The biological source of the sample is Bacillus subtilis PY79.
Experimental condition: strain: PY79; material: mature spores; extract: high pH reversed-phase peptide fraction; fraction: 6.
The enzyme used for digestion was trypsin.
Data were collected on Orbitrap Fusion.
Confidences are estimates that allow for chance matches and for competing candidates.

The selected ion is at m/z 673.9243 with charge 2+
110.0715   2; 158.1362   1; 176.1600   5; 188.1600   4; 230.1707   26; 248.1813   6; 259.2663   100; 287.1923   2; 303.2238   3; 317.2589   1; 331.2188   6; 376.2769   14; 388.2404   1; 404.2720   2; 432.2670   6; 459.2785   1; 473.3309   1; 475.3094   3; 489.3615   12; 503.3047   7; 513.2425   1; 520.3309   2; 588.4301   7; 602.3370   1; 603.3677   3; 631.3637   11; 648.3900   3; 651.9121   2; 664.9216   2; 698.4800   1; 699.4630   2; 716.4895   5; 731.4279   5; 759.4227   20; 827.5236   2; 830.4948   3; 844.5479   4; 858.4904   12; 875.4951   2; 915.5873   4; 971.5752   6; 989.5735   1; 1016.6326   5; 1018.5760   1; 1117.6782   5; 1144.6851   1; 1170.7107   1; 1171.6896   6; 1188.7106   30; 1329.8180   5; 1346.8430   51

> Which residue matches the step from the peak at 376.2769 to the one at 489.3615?
The match is leucine or isoleucine (L/I): gap 113.0846, residue mass 113.0841.

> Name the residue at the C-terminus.
Lysine, i.e. K.

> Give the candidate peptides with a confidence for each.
{"[TMT6plex]-TTAQQVLK[TMT6plex]": 0.99}

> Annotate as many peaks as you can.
{"cleaved tag": 230.1707, "a(1)+": 303.2238, "b(1)+": 331.2188, "y(1)+": 376.2769, "a(2)+": 404.2720, "b(2)+": 432.2670, "a(3)+": 475.3094, "y(2)+": 489.3615, "b(3)+": 503.3047, "y(3)+": 588.4301, "a(4)+": 603.3677, "b(4)+": 631.3637, "precursor-H2O++": 664.9216, "y(4)-H2O+": 698.4800, "y(4)-NH3+": 699.4630, "y(4)+": 716.4895, "a(5)+": 731.4279, "b(5)+": 759.4227, "y(5)-NH3+": 827.5236, "a(6)+": 830.4948, "y(5)+": 844.5479, "b(6)+": 858.4904, "y(6)+": 915.5873, "b(7)+": 971.5752, "y(7)+": 1016.6326, "precursor+": 1346.8430}